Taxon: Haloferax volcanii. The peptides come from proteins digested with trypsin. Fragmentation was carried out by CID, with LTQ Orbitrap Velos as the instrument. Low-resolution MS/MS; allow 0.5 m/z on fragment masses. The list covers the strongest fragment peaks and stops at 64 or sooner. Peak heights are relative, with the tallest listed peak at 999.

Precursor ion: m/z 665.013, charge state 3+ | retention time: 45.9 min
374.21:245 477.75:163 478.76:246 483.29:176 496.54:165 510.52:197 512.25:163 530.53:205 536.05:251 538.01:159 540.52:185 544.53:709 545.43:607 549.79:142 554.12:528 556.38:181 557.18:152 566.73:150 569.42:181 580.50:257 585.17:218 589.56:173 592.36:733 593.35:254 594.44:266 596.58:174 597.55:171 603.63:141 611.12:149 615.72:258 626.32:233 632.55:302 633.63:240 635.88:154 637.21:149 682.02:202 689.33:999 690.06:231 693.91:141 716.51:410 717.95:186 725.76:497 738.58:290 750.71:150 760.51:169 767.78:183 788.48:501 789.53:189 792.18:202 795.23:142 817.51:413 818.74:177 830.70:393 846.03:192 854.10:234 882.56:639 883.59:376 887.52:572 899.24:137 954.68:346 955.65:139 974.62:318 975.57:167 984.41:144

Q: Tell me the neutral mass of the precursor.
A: The calculation (m/z − 1.00728) × 3 returns 1992.017 Da.

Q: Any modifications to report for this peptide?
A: None to report.

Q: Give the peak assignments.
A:
  544.53 y(4)
  882.56 b(8)
  887.52 y(7)
  554.12 b(10)++
  788.48 y(6)
  725.76 b(13)++
  883.59 b(8) iso1
  974.62 y(8)
  510.52 b(9)++
  846.03 b(15)++
  789.53 y(6) iso1
  556.38 y(9)++
  975.57 y(8) iso1
  603.63 b(11)++

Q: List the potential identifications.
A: RINQLAADHSVEDLQQR - high

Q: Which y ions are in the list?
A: y4, y6, y7, y8 and y9.

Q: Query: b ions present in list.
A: b8, b9, b10, b11, b13 and b15.

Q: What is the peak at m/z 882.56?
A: What appears at m/z 882.56 is b(8), namely the first 8 residues (RINQLAAD), charge 1+.